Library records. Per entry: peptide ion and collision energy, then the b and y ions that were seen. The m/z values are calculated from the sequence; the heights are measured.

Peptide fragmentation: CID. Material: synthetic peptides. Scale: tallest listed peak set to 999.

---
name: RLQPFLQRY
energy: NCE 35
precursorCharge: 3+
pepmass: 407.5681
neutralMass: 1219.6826
msms:
  - [182.081, 112, "y1"]
  - [199.629, 40, "b3^2"]
  - [233.624, 101, "y3^2"]
  - [248.156, 306, "b4^2"]
  - [270.192, 50, "b2"]
  - [290.166, 163, "y4^2"]
  - [321.690, 522, "b5^2"]
  - [338.182, 59, "y2"]
  - [363.700, 8, "y5^2"]
  - [378.232, 377, "b6^2"]
  - [398.251, 821, "b3"]
  - [412.227, 8, "y6^2"]
  - [442.261, 30, "b7^2"]
  - [466.241, 597, "y3"]
  - [476.256, 10, "y7^2"]
  - [495.304, 53, "b4"]
  - [520.312, 181, "b8^2"]
  - [532.798, 7, "y8^2"]
  - [579.325, 999, "y4"]
  - [642.372, 228, "b5"]
  - [726.393, 38, "y5"]
  - [755.456, 16, "b6"]
  - [823.446, 25, "y6"]

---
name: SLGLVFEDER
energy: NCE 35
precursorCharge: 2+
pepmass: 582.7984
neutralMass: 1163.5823
msms:
  - [175.119, 10, "y1"]
  - [201.123, 83, "b2"]
  - [258.145, 148, "b3"]
  - [304.162, 100, "y2"]
  - [348.153, 1, "y5^2"]
  - [371.229, 245, "b4"]
  - [397.688, 12, "y6^2"]
  - [419.188, 70, "y3"]
  - [454.230, 2, "y7^2"]
  - [470.297, 399, "b5"]
  - [482.740, 84, "y8^2"]
  - [539.282, 7, "y9^2"]
  - [548.231, 153, "y4"]
  - [617.366, 63, "b6"]
  - [695.299, 999, "y5"]
  - [746.408, 42, "b7"]
  - [794.368, 718, "y6"]
  - [861.435, 84, "b8"]
  - [907.452, 47, "y7"]
  - [964.473, 454, "y8"]
  - [990.478, 17, "b9"]

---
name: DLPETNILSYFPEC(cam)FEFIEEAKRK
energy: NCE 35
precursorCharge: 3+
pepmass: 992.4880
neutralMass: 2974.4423
msms:
  - [303.214, 3, "y2"]
  - [316.198, 5, "y5^2"]
  - [326.171, 5, "b3"]
  - [431.309, 18, "y3"]
  - [437.261, 8, "y7^2"]
  - [455.214, 10, "b4"]
  - [502.346, 17, "y4"]
  - [556.261, 27, "b5"]
  - [575.317, 14, "y9^2"]
  - [631.389, 20, "y5"]
  - [648.851, 10, "y10^2"]
  - [670.304, 21, "b6"]
  - [728.866, 29, "y11^2"]
  - [760.431, 21, "y6"]
  - [783.388, 81, "b7"]
  - [793.388, 20, "y12^2"]
  - [841.914, 321, "y13^2"]
  - [873.515, 84, "y7"]
  - [896.472, 63, "b8"]
  - [915.448, 300, "y14^2"]
  - [983.504, 142, "b9"]
  - [996.980, 84, "y15^2"]
  - [1020.584, 20, "y8"]
  - [1040.496, 650, "y16^2"]
  - [1097.038, 999, "y17^2"]
  - [1146.568, 55, "b10"]
  - [1149.626, 21, "y9"]
  - [1153.580, 213, "y18^2"]
  - [1210.601, 217, "y19^2"]
  - [1261.125, 119, "y20^2"]
  - [1293.636, 58, "b11"]
  - [1296.695, 17, "y10"]
  - [1325.646, 66, "y21^2"]
  - [1374.173, 299, "y22^2"]
  - [1390.689, 5, "b12"]
  - [1415.176, 17, "b23^2"]
  - [1430.715, 5, "y23^2"]
  - [1456.725, 9, "y11"]
  - [1519.731, 4, "b13"]
  - [1585.768, 2, "y12"]
  - [1679.762, 1, "b14"]
  - [1682.821, 6, "y13"]
  - [1829.889, 1, "y14"]
  - [1955.873, 1, "b16"]